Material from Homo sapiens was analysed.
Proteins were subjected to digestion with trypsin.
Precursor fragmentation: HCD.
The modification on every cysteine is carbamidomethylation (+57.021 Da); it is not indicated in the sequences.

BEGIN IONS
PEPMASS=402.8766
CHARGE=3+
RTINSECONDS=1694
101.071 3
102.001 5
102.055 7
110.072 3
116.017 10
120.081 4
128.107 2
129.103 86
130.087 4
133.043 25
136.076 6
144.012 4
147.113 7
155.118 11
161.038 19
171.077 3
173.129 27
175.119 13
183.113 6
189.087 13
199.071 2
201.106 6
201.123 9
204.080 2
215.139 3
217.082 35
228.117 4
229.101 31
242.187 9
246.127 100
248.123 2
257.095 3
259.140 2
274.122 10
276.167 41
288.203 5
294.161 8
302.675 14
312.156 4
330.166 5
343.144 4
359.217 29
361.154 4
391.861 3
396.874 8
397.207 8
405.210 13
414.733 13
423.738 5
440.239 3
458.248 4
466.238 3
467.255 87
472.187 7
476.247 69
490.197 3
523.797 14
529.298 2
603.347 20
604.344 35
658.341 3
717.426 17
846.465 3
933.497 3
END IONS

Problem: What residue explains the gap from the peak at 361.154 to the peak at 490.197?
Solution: The interval measures 129.043 and matches glutamate (E), residue mass 129.043.

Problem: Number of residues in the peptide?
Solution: 10 residues long.

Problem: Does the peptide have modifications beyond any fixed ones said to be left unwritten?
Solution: Negative.

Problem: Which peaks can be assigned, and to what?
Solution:
ion	m/z
y1	175.119
y2	276.167
y3	405.210
y4	476.247
y5	604.344
y5++	302.675
y6	717.426
y6++	359.217
y7	846.465
y7++	423.738
y8	933.497
y8++	467.255
y9++	523.797
b2	274.122
b3	361.154
b4	490.197
y2-NH3	259.140
y5-NH3++	294.161
y7-H2O++	414.733
y8-H2O++	458.248
b3-H2O	343.144
b4-H2O	472.187
a1	133.043
a2	246.127
precursor-H2O+++	396.874
int(IS-CO)	173.129
int(IS-H2O)	183.113
int(SE-CO)	189.087
int(SE-H2O)	199.071
int(IS)	201.123
int(SE)	217.082
int(LK)	242.187
int(ISE-H2O)	312.156
int(ISE)	330.166
E immonium	102.055
precursor-H2O+++ iso1	397.207

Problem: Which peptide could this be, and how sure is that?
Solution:
  CISELKAETR - very high, 99%

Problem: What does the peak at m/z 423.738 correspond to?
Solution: The peak at m/z 423.738 belongs to y7++, i.e. the last 7 residues (ELKAETR), charge 2+.